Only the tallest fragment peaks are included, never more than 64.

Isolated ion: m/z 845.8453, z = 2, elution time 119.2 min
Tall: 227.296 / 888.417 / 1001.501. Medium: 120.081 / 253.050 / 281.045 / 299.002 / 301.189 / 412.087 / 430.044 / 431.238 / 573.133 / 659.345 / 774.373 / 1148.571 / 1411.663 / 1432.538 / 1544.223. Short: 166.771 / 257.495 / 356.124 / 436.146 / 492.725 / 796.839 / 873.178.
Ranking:
#1 MC[Methylthio]C[Methylthio]LFINDLDAGAGR [almost certain]
PTMs: methylthio (MMTS) blocking on C2 and methylthio (MMTS) blocking on C3; Calculated mass: 1689.6805 Da; Mass error: -2.7 ppm; Explained intensity: 63%; Bond coverage: 8 of 14; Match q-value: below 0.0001; Observed mass: 1689.676 Da
Labelled peaks: 120.081 -> Imm-F; 253.050 -> a2; 281.045 -> b2; 299.002 -> int(C[Methylthio]C[Methylthio]); 412.087 -> int(C[Methylthio]C[Methylthio]L); 430.044 -> b3; 431.238 -> y5; 659.345 -> y7; 774.373 -> y8; 888.417 -> y9; 1001.501 -> y10; 1148.571 -> y11

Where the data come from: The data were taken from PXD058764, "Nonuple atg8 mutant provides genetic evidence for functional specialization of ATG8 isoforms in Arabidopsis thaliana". Origin (species): Arabidopsis thaliana. Experimental condition: strain: Col-0; material: seedlings, 7-day-old; extract: streptavidin pull-down of biotinylated proteins, on-bead trypsin digest. Protein digestion was performed with trypsin. The measurements used Orbitrap Exploris 480 as the mass spectrometer and HCD for fragmentation.